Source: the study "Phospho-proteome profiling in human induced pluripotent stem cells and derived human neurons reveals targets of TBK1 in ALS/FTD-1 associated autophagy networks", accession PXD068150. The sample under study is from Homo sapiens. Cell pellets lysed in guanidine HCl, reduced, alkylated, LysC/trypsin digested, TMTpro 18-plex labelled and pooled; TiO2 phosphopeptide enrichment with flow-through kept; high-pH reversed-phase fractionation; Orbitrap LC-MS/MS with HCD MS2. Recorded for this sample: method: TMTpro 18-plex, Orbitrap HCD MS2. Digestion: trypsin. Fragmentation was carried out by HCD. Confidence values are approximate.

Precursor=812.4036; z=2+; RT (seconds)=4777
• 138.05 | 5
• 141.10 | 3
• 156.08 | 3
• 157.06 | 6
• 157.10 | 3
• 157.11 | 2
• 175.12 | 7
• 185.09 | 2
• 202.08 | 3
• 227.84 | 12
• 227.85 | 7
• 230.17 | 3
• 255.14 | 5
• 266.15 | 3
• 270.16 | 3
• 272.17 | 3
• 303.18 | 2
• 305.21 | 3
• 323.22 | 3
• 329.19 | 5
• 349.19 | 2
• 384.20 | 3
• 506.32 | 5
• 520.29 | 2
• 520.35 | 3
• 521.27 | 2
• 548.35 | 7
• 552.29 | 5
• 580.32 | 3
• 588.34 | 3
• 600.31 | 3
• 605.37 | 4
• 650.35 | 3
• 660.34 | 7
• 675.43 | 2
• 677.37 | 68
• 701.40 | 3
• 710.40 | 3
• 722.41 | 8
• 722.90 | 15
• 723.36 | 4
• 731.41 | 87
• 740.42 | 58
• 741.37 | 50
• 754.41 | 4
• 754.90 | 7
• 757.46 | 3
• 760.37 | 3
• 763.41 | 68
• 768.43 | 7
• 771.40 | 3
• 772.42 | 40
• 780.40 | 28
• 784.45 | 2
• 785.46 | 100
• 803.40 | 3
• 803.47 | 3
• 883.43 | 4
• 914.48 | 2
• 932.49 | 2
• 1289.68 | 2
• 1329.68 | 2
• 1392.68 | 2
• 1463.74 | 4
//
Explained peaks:
175.12	y1+
272.17	y2+
329.19	y3+
741.37	y7+
548.35	b2+
605.37	b3+
883.43	b5+
157.11	y1-H2O+
255.14	y2-NH3+
580.32	y6-CH4SO+
677.37	y7-CH4SO+
588.34	b3-NH3+
785.46	b5-H3PO4+
520.35	a2+
763.41	precursor-H3PO4++
780.40	precursor-CH4SO++
803.40	precursor-H2O++
266.15	internal PPA
305.21	tag ion
Assignment: (tmtpro)-SRGPT(ph)PPAM(ox)GPR [99%]
Precursor mass error: +0.1 ppm | Backbone bonds with an ion: 6 of 11 | Source protein: MAP7 domain-containing protein 1 (MAP7D1, Q3KQU3) | Position in protein: 93-104 | Observed mass: 1622.793 Da | Residues the ladder does not order: S1-R2, P4-T5, P6-M9